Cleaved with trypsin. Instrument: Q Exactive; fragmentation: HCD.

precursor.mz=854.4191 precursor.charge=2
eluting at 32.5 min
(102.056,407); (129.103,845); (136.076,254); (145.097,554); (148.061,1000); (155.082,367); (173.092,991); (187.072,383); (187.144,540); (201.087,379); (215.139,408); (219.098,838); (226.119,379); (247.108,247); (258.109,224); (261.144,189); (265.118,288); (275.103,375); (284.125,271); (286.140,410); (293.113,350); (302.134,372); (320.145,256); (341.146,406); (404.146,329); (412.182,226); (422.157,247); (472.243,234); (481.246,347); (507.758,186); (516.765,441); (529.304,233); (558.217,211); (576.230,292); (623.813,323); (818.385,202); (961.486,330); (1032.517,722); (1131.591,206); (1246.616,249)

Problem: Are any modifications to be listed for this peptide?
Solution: None to report.

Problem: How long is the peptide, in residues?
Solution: The peptide is 17 residues long.

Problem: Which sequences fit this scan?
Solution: TLKGETTTEAVDAATAE (firm)

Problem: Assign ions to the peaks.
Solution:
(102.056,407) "imm E"; (129.103,845) "n/a"; (136.076,254) "n/a"; (145.097,554) "AT-CO internal"; (148.061,1000) "y1"; (155.082,367) "AT-H2O internal"; (173.092,991) "AT internal"; (187.072,383) "GE internal"; (187.144,540) "a2"; (201.087,379) "y2-H2O"; (215.139,408) "b2"; (219.098,838) "y2"; (226.119,379) "n/a"; (247.108,247) "n/a"; (258.109,224) "DAA internal"; (261.144,189) "n/a"; (265.118,288) "n/a"; (275.103,375) "n/a"; (284.125,271) "n/a"; (286.140,410) "AVD internal"; (293.113,350) "n/a"; (302.134,372) "y3-H2O"; (320.145,256) "y3"; (341.146,406) "n/a"; (404.146,329) "n/a"; (412.182,226) "n/a"; (422.157,247) "n/a"; (472.243,234) "b9-H2O++"; (481.246,347) "b9++"; (507.758,186) "b10-H2O++"; (516.765,441) "b10++"; (529.304,233) "b5"; (558.217,211) "n/a"; (576.230,292) "n/a"; (623.813,323) "b12++"; (818.385,202) "n/a"; (961.486,330) "b9"; (1032.517,722) "b10"; (1131.591,206) "b11"; (1246.616,249) "b12"

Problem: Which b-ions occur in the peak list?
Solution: b2, b5, b9, b10, b11 and b12.

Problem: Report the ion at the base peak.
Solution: mz=148.061; ion=y1; description=the last residue (E), charge 1+

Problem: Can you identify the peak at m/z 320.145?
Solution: The signal at m/z 320.145 is annotated y3: the last 3 residues (TAE), charge 1+.